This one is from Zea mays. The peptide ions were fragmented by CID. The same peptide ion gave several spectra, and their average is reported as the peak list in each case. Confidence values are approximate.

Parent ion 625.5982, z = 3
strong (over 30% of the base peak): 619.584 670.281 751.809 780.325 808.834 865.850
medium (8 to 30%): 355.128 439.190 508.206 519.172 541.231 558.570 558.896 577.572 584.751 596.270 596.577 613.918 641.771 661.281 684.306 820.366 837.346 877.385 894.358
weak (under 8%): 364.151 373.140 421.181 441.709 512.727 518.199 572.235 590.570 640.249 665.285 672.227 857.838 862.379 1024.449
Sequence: SGGGGGYGNSGFGHSSGGYGR
Certainty: confident, 99%
Modified residues: none
Peak assignments: y6 596.270, y8 820.366, y9 877.385, y9++ 439.190, y10 1024.449, y10++ 512.727, y11++ 541.231, y12++ 584.751, y13++ 641.771, y14++ 670.281, y15++ 751.809, y16++ 780.325, y17++ 808.834, y18++ 837.346, y18+++ 558.570, y19++ 865.850, y19+++ 577.572, y20++ 894.358, y20+++ 596.577, b6 373.140, b15++ 640.249, y7-H2O 665.285, y14-H2O++ 661.281, b6-H2O 355.128, b7-H2O 518.199, p-H2O+++ 619.584, y18+++ iso1 558.896